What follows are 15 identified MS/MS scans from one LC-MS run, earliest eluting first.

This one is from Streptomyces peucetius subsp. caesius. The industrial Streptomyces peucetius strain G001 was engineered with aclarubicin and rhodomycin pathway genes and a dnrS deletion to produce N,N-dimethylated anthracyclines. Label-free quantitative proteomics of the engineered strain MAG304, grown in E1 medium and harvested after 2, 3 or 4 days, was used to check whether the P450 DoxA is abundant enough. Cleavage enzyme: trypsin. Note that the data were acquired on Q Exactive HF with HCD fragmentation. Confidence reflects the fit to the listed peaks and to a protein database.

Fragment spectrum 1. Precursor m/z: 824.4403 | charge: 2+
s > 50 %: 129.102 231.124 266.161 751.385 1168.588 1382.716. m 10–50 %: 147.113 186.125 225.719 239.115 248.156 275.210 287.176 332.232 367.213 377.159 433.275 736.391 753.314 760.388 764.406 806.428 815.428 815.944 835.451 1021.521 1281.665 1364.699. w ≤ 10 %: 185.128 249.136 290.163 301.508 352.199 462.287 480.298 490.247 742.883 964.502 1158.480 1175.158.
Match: KHTIFGEVSSETGKK - near certain
Error: +2.0 ppm
Share of listed intensity explained: 70%
Stretches of unproven order: S9-E11
Marked peaks:
ion	m/z
y_1	147.113
y_2	275.210
y_3	332.232
y_4	433.275
y_7	736.391
y_8	835.451
y_9	964.502
y_10	1021.521
y_11	1168.588
y_12	1281.665
y_13	1382.716
y_14(2+)	760.388
b_2	266.161
b_3	367.213
b_4	480.298
b_14(2+)	751.385
y_1-H2O	129.102
y_13-H2O	1364.699
b_2-NH3	249.136
b_4-H2O	462.287
b_14-NH3(2+)	742.883
prec-H2O(2+)	815.428
int(GK)	186.125
int(HT)	239.115
int(HTI)	352.199

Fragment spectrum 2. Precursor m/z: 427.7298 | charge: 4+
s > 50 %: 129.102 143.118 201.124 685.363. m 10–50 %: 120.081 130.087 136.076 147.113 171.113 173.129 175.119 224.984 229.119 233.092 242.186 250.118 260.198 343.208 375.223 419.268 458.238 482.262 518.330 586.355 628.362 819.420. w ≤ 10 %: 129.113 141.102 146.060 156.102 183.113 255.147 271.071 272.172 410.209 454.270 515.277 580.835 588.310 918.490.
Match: NYDGVLKVDGEVGSKK - very likely
Error: +3.6 ppm
Share of listed intensity explained: 26%
Organism: Streptomyces peucetius
Stretches of unproven order: N1-K7, D9-E11, V12-K15
Marked peaks:
ion	m/z
y_1	147.113
y_5	518.330
y_8	819.420
y_9	918.490
y_1-H2O	129.102
y_1-NH3	130.087
y_10-NH3(2+)	515.277
a_2	250.118
Imm-Y	136.076

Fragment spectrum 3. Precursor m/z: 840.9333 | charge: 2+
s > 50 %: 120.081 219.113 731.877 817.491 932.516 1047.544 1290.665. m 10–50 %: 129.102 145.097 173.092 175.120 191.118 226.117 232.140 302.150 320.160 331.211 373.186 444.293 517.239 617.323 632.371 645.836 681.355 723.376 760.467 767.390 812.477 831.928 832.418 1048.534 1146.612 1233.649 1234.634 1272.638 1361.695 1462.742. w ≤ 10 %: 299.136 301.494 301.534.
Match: FATAGSVDDGKSTLVGR - near certain
Error: +2.5 ppm
Share of listed intensity explained: 90%
Organism: Streptomyces peucetius
Stretches of unproven order: S12-T13
Marked peaks:
ion	m/z
y_1	175.120
y_2	232.140
y_3	331.211
y_4	444.293
y_6	632.371
y_7	760.467
y_8	817.491
y_9	932.516
y_10	1047.544
y_11	1146.612
y_12	1233.649
y_12(2+)	617.323
y_13	1290.665
y_13(2+)	645.836
y_14	1361.695
y_14(2+)	681.355
y_15	1462.742
y_15(2+)	731.877
y_16(2+)	767.390
b_2	219.113
b_3	320.160
y_13-H2O	1272.638
y_15-NH3(2+)	723.376
b_3-H2O	302.150
b_4-H2O	373.186
b_6-H2O	517.239
a_2	191.118
prec-H2O(2+)	831.928
prec-NH3(2+)	832.418
int(AT-CO)	145.097
int(AT)	173.092
Imm-F	120.081

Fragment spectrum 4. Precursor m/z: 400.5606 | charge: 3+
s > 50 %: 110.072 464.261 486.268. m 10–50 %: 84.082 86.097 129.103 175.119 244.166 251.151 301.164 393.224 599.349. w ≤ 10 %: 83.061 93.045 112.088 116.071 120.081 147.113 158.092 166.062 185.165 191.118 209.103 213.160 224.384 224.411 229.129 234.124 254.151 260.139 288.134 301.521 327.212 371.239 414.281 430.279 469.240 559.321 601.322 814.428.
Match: RLTDLHAFAR - near certain
Error: +2.4 ppm
Share of listed intensity explained: 74%
Organism: Streptomyces peucetius
Stretches of unproven order: R1-T3, F8-A9
Marked peaks:
ion	m/z
y_1	175.119
y_3	393.224
y_4	464.261
y_5	601.322
y_5(2+)	301.164
b_3	371.239
b_4	486.268
b_5	599.349
y_1-NH3	158.092
y_2-NH3	229.129
b_4-NH3	469.240
int(HA)	209.103
int(LH)	251.151
Imm-L/I	86.097
Imm-H	110.072
Imm-R-NH3	112.088
Imm-F	120.081

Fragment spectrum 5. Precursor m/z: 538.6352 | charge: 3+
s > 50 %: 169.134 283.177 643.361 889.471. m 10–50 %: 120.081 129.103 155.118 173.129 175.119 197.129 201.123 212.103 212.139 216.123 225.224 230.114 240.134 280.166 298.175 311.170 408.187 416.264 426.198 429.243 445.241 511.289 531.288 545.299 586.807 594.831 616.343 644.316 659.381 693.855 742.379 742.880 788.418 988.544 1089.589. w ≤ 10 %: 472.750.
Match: AGTVPVTVTEKDGALR - near certain
Error: +3.3 ppm
Share of listed intensity explained: 62%
Stretches of unproven order: A1-T3, G13-L15
Marked peaks:
ion	m/z
y_1	175.119
y_4	416.264
y_5	531.288
y_6	659.381
y_7	788.418
y_8	889.471
y_8(2+)	445.241
y_9	988.544
y_10	1089.589
y_10(2+)	545.299
y_11(2+)	594.831
y_12(2+)	643.361
b_3	230.114
b_3-H2O	212.103
b_4-H2O	311.170
int(VP-CO)	169.134
int(TV-CO)	173.129
int(VP)	197.129
int(TV)	201.123
int(TVP-H2O)	280.166
int(TVP)	298.175

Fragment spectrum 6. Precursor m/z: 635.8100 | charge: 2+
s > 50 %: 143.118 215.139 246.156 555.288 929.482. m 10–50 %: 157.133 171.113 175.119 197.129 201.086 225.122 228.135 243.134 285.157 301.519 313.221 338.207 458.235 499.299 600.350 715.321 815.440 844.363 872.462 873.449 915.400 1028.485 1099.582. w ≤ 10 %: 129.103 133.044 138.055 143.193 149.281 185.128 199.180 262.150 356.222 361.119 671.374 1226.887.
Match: ELLAEC(+57.02)PPDAR - near certain
Error: +2.4 ppm
Share of listed intensity explained: 51%
Organism: Streptomyces peucetius
Stretches of unproven order: E1-L2, P8-D9
Marked peaks:
ion	m/z
y_1	175.119
y_2	246.156
y_4	458.235
y_5	555.288
y_6	715.321
y_7	844.363
y_8	915.400
y_9	1028.485
b_2	243.134
b_3	356.222
b_2-H2O	225.122
b_3-H2O	338.207
a_2	215.139
int(LA-CO)	157.133
int(LA)	185.128
int(AE)	201.086
int(AEC(+57.02))	361.119
Imm-C(cam)	133.044
Apparently also in the isolation window: GIGIGGGSATGPVAR (2+, m/z 635.35): b_2 171.113, b_3 228.135, y_5 499.299, y_6 600.350, y_9 815.440, y_10 872.462, y_11 929.482, y_13 1099.582

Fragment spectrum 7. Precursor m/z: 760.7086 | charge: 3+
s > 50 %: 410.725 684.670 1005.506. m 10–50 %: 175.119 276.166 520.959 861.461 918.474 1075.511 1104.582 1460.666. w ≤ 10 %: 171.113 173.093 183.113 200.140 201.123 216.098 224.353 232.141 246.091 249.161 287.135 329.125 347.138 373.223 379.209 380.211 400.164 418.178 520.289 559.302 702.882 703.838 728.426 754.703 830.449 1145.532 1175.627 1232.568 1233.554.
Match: LDSC(+57.02)EDRVAVLSDGSRFPTR - very likely
Error: +3.3 ppm
Share of listed intensity explained: 53%
Organism: Streptomyces peucetius
Stretches of unproven order: L1-D2, S3-R7, V8-V10, L11-D13, G14-R16
Marked peaks:
ion	m/z
y_1	175.119
y_2	276.166
y_3	373.223
y_4	520.289
y_7(2+)	410.725
y_13(2+)	702.882
y_18(3+)	684.670
b_10	1145.532
b_13	1460.666
y_10-H2O(2+)	559.302
y_19-NH3(2+)	1075.511
a_2	201.123
prec-H2O(3+)	754.703
int(VA)	171.113

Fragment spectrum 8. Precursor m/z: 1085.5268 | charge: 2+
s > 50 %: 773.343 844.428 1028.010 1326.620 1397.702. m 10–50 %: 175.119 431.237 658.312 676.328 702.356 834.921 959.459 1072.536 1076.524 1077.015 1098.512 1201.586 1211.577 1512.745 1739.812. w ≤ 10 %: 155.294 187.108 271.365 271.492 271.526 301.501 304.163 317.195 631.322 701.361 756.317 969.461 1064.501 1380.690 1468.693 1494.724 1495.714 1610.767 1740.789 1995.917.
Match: DVSAERDPVEIDAAAAENAAR - near certain
Error: +4.3 ppm
Share of listed intensity explained: 92%
Stretches of unproven order: V2-E5, P8-V9
Marked peaks:
ion	m/z
y_1	175.119
y_3	317.195
y_4	431.237
y_6	631.322
y_7	702.356
y_9	844.428
y_10	959.459
y_11	1072.536
y_12	1201.586
y_14	1397.702
y_15	1512.745
y_16(2+)	834.921
y_20(2+)	1028.010
b_6	658.312
b_7	773.343
b_9	969.461
b_10	1098.512
b_11	1211.577
b_12	1326.620
b_14	1468.693
b_16	1610.767
b_17	1739.812
b_20	1995.917
y_14-NH3	1380.690
y_15-H2O	1494.724
y_15-NH3	1495.714
b_7-NH3	756.317
a_2	187.108
prec-H2O(2+)	1076.524
prec-NH3(2+)	1077.015

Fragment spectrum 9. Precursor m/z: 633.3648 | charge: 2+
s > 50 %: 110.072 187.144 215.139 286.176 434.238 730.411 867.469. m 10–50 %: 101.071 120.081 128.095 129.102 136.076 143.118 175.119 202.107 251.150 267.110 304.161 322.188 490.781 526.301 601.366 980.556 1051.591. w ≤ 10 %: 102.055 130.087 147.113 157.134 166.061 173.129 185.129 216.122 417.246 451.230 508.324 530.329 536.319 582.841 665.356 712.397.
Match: TLALHEALLER - near certain
Error: +0.9 ppm
Share of listed intensity explained: 85%
Stretches of unproven order: none
Marked peaks:
ion	m/z
y_1	175.119
y_2	304.161
y_3	417.246
y_4	530.329
y_5	601.366
y_6	730.411
y_7	867.469
y_7(2+)	434.238
y_8	980.556
y_8(2+)	490.781
y_9	1051.591
y_9(2+)	526.301
y_10(2+)	582.841
b_2	215.139
b_3	286.176
b_5	536.319
b_6	665.356
y_6-H2O	712.397
a_2	187.144
a_5	508.324
int(LA-CO)	157.134
int(LA)	185.129
int(LH)	251.150
int(HE)	267.110
int(ALH)	322.188
int(ALHE)	451.230
Imm-E	102.055
Imm-H	110.072

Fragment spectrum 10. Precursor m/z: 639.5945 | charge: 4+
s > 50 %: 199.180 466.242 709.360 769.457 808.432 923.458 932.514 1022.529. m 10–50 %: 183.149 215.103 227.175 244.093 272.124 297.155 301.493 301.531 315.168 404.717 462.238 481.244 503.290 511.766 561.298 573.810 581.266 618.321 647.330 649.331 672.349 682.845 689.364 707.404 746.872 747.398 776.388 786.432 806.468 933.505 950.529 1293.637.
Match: IILTHEVSGLGAAGDVVDVKDGYAR - near certain
Error: +3.8 ppm
Share of listed intensity explained: 71%
Organism: Streptomyces peucetius
Stretches of unproven order: L3-E6, S8-G9, G11-A12, G14-D15, G22-R25
Marked peaks:
ion	m/z
y_4	466.242
y_5	581.266
y_6	709.360
y_7	808.432
y_7(2+)	404.717
y_8	923.458
y_8(2+)	462.238
y_9	1022.529
y_9(2+)	511.766
y_10(2+)	561.298
y_12	1293.637
y_12(2+)	647.330
y_13(2+)	682.845
y_15(2+)	746.872
b_2	227.175
b_6	707.404
b_7	806.468
b_9	950.529
b_9-H2O	932.514
a_2	199.180
int(DV)	215.103
int(AGD)	244.093
int(GDV)	272.124
int(SGLG)	315.168

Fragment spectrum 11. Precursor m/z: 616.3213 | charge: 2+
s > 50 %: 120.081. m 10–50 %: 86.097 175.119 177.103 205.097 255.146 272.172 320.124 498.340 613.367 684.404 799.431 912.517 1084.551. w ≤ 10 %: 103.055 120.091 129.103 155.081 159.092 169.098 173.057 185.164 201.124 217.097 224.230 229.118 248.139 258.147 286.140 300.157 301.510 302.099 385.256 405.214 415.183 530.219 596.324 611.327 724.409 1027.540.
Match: FGDLDADLLPR - near certain
Error: +2.9 ppm
Share of listed intensity explained: 85%
Stretches of unproven order: F1-G2
Marked peaks:
ion	m/z
y_1	175.119
y_2	272.172
y_3	385.256
y_4	498.340
y_5	613.367
y_6	684.404
y_7	799.431
y_8	912.517
y_9	1027.540
b_2	205.097
b_3	320.124
y_2-NH3	255.146
b_5-H2O	530.219
a_2	177.103
int(GD)	173.057
int(DL-CO)	201.124
int(DL)	229.118
int(GDL)	286.140
int(LDA)	300.157
int(DAD)	302.099
int(DLDA)	415.183
Imm-L/I	86.097
Imm-F	120.081

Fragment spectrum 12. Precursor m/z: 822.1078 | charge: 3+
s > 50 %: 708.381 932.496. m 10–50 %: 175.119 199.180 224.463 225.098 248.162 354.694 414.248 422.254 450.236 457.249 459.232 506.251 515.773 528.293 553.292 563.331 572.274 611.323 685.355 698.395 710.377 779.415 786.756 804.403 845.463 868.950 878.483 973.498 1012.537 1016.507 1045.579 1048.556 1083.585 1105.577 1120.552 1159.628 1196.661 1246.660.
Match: RHPDVQTTLGLSNISFGLNPAAR - near certain
Error: +1.3 ppm
Share of listed intensity explained: 48%
Stretches of unproven order: R1-D4, V5-L9, G17-L18, P20-A22
Marked peaks:
ion	m/z
y_1	175.119
y_4	414.248
y_5	528.293
y_7	698.395
y_8	845.463
y_9	932.496
y_10	1045.579
y_11	1159.628
y_12	1246.660
b_4	506.251
b_9	1048.556
b_10	1105.577
b_10(2+)	553.292
b_13(2+)	710.377
b_8-H2O(2+)	459.232
b_9-H2O(2+)	515.773

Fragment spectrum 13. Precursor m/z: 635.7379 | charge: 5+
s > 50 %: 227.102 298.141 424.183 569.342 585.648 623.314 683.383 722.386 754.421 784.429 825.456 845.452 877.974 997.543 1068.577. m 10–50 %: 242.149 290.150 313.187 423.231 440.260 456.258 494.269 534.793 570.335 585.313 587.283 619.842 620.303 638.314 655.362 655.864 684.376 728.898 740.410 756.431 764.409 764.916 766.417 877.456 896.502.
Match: ARDLINTPPNDLTPEAFAAVATAAGKEHGVK - near certain
Error: +1.9 ppm
Share of listed intensity explained: 76%
Stretches of unproven order: A1-L4, P8-T13, P14-E15, A19-V20, G25-E27, H28-K31
Marked peaks:
ion	m/z
y_4	440.260
y_7	754.421
y_8	825.456
y_9	896.502
y_10	997.543
y_11	1068.577
y_11(2+)	534.793
y_13(2+)	619.842
y_14(2+)	655.362
y_15(2+)	728.898
y_16(2+)	764.409
y_18(2+)	877.456
y_18(3+)	585.313
b_4	456.258
b_5	569.342
b_6	683.383
b_7	784.429
y_4-NH3	423.231
b_7-H2O	766.417
a_7	756.431
int(PE)	227.102
int(AAV)	242.149
int(AFA)	290.150
int(PEA)	298.141
int(AAVA)	313.187
int(PPND)	424.183
int(PEAFAA)	587.283
int(PPNDLT)	638.314
y_18(3+) 13C	585.648
y_14(2+) 13C	655.864
y_16(2+) 13C	764.916

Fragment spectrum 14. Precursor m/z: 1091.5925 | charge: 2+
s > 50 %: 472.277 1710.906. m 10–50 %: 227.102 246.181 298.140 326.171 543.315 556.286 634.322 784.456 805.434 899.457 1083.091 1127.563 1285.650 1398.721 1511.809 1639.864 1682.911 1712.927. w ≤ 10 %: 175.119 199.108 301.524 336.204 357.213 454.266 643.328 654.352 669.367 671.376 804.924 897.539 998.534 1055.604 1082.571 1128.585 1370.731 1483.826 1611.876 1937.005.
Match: GNRVELTEVESALLQAPEVK - near certain
Error: +2.9 ppm
Share of listed intensity explained: 92%
Stretches of unproven order: G1-E5, T7-E8, S11-A12, P17-E18, V19-K20
Marked peaks:
ion	m/z
y_2	246.181
y_4	472.277
y_5	543.315
y_6	671.376
y_7	784.456
y_8	897.539
y_10	1055.604
b_5	556.286
b_6	669.367
b_8	899.457
b_9	998.534
b_10	1127.563
b_12	1285.650
b_12(2+)	643.328
b_13	1398.721
b_14	1511.809
b_15	1639.864
b_16	1710.906
b_18	1937.005
y_3-H2O	357.213
y_4-H2O	454.266
y_6-NH3	654.352
y_15-NH3(2+)	805.434
b_12-H2O(2+)	634.322
a_13	1370.731
a_15	1611.876
a_16	1682.911
prec-H2O(2+)	1082.571
prec-NH3(2+)	1083.091
int(PE-CO)	199.108
int(PE)	227.102
int(APE)	298.140
int(PEV)	326.171

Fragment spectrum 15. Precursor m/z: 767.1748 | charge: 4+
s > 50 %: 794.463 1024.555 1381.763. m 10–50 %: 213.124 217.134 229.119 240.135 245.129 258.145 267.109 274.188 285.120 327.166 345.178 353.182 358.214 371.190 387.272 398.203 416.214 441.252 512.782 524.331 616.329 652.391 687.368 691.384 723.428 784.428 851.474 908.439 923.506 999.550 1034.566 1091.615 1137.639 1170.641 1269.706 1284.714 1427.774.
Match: SGLSAVEAGLLAATKSEVPFITEAAQHLVR - near certain
Error: +4.7 ppm
Share of listed intensity explained: 77%
Stretches of unproven order: S1-L3, V6-L11, A12-V18, V29-R30
Marked peaks:
ion	m/z
y_2	274.188
y_3	387.272
y_4	524.331
y_5	652.391
y_6	723.428
y_7	794.463
y_8	923.506
y_9	1024.555
y_9(2+)	512.782
y_10	1137.639
y_11	1284.714
y_12	1381.763
y_12(2+)	691.384
y_19(2+)	1034.566
b_3	258.145
b_4	345.178
b_5	416.214
b_3-H2O	240.135
b_4-H2O	327.166
b_5-H2O	398.203
int(PF-CO)	217.134
int(VE)	229.119
int(PF)	245.129
int(PFI)	358.214